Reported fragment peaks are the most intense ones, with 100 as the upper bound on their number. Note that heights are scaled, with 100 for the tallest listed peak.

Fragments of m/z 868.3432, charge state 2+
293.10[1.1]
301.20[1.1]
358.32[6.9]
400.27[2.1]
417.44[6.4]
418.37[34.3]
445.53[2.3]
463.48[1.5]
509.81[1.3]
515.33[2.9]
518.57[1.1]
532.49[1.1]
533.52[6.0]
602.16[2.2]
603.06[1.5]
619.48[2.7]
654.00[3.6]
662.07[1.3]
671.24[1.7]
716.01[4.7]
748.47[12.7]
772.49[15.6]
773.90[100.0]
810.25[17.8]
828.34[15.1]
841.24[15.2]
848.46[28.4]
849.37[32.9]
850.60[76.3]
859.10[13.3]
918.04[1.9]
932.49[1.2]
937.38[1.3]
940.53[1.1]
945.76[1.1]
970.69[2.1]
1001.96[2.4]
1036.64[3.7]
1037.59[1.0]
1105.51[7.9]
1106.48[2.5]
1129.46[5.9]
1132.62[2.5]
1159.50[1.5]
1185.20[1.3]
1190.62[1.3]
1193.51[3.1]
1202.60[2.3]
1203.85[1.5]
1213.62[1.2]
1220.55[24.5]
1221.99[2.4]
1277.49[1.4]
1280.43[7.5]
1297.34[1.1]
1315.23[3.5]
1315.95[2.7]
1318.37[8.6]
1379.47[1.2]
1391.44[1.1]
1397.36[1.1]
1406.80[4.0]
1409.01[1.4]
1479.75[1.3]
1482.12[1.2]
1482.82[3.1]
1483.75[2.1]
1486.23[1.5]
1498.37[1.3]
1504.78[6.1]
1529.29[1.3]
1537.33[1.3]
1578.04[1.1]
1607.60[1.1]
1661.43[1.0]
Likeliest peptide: [TMT6plex]-QSSSEQC[Carbamidomethyl]S[Phospho]DGEGR [75%]; or [TMT6plex]-QSSS[Phospho]EQC[Carbamidomethyl]SDGEGR [15%]; or [TMT6plex]-QSS[Phospho]SEQC[Carbamidomethyl]SDGEGR [10%]
The doubt is over which residue is modified.
Protein match: Isoform 2 of TBC1 domain family member 4 (TBC1D4, O60343-2)
Species: Homo sapiens
Neutral mass: 1734.672 Da
Marked peaks under the best match:
358.32 b1
400.27 y4-H2O
417.44 a2
418.37 y4
445.53 b2
533.52 y5
619.48 b4
748.47 b5
1036.64 b7
1037.59 b7 13C
1105.51 b8-H3PO4
1193.51 y11-H3PO4
1220.55 b9-H3PO4
1406.80 b11-H3PO4
1504.78 b11

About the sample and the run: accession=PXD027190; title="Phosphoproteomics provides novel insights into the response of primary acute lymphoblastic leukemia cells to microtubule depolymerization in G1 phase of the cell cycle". Species sampled: Homo sapiens. The study asks which protein expression and phosphorylation changes follow microtubule depolymerization by vincristine in G1-phase primary acute lymphoblastic leukemia cells. Elutriated G1 cells were treated with vehicle or vincristine for 12 h, with or without palbociclib pretreatment to block death induction, in biological triplicate and measured by TMT-multiplexed phosphoproteomics and total proteomics. RIPA lysis, FASP trypsin/LysC digestion, TMT10-plex labelling, TiO2 and Fe-NTA phosphopeptide enrichment, basic pH RP fractionation into 18 super-fractions, nanoLC C18, Orbitrap Fusion Lumos SPS-MS3. Recorded for this sample: strain: ALL-5 primary acute lymphoblastic leukemia cells; material: cells (G1 phase, elutriated); health: acute lymphoblastic leukemia; medium: Iscove's Modified Dulbecco's Medium with supplements; extract: phosphopeptide enriched (TiO2 and Fe-NTA). Enzymatic digestion was performed using trypsin. Measurements were performed with Orbitrap Fusion Lumos as the instrument. Fragment m/z values are accurate only to about 0.5.